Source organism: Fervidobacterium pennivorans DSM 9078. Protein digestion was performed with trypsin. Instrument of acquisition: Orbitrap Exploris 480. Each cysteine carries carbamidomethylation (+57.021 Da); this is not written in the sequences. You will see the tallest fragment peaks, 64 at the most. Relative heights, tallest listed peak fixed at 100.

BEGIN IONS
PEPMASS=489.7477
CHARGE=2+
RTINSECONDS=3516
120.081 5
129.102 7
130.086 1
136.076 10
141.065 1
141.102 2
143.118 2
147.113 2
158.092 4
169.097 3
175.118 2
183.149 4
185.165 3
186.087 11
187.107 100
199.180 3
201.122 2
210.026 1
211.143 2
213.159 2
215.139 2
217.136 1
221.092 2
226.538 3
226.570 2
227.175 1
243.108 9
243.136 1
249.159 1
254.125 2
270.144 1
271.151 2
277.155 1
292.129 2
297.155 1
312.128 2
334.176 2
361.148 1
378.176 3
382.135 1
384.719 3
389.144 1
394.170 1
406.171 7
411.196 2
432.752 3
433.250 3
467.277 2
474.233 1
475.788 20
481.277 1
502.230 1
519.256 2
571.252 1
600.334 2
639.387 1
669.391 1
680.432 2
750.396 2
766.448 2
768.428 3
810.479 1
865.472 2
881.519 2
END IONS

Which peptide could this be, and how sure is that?
NAGYLSSVPA
Confidence in the match: 98%

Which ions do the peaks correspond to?
136.076 = immonium Y | 158.092 = a2 | 169.097 = y2-H2O | 186.087 = b2 | 187.107 = y2 | 201.122 = int LS | 221.092 = int GY | 243.108 = b3 | 249.159 = int YL-CO | 277.155 = int YL | 292.129 = int AGY | 334.176 = int GYL | 378.176 = a4 | 389.144 = b4-NH3 | 406.171 = b4 | 502.230 = b5-NH3 | 519.256 = b5

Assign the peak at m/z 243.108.
The ion b3 gives the peak at m/z 243.108; it corresponds to the first 3 residues (NAG), charge 1+.